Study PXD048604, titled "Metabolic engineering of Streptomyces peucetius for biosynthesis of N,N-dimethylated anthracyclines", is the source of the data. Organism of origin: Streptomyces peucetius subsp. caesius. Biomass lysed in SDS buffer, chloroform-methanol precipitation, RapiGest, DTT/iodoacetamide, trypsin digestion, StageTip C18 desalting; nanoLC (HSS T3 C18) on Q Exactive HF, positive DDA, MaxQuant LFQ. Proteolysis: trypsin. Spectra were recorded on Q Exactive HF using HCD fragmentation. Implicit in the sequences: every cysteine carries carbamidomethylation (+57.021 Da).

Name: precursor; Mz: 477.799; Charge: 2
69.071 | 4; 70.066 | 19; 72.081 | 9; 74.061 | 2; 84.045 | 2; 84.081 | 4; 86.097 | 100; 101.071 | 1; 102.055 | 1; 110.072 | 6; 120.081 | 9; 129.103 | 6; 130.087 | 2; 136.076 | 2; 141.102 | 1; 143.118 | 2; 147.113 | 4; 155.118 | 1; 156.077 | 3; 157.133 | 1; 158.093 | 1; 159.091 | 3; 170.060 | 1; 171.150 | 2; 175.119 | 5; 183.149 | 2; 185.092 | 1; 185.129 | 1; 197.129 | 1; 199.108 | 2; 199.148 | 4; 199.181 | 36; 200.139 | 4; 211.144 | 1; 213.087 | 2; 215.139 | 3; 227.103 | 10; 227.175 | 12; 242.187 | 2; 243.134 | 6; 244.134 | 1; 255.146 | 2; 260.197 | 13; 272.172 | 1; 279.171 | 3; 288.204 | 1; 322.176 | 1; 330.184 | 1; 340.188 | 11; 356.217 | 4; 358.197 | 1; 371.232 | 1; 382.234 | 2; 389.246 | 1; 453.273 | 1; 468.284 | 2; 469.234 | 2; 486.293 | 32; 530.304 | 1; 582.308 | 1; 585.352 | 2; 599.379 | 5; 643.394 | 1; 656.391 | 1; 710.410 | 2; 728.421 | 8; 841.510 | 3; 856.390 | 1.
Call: ILEIPELK
Estimated probability: 99%
Runners-up: none close
Modifications: none; Calculated monoisotopic mass: 953.5797 Da; Matched intensity: 77%; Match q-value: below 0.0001; Species: Streptomyces peucetius; Neutral mass: 953.583 Da
Annotated peaks: imm P 70.066; imm E-H2O 84.045; imm K-NH3 84.081; imm L/I 86.097; imm E 102.055; y(1)-H2O 129.103; y(1)-NH3 130.087; y(1) 147.113; int(IP-CO) 183.149; int(PE-CO) 199.108; a(2) 199.181; int(IP) 211.144; int(LE-CO) 215.139; int(PE) 227.103; b(2) 227.175; y(2)-H2O 242.187; int(LE) 243.134; y(2) 260.197; int(EIP-H2O) 322.176; int(EIP) 340.188; b(3) 356.217; y(3)-H2O 371.232; int(LEIP) 453.273; y(4)-H2O 468.284; int(EIPE) 469.234; y(4) 486.293; y(5) 599.379; y(6)-H2O 710.410; y(6) 728.421; y(7) 841.510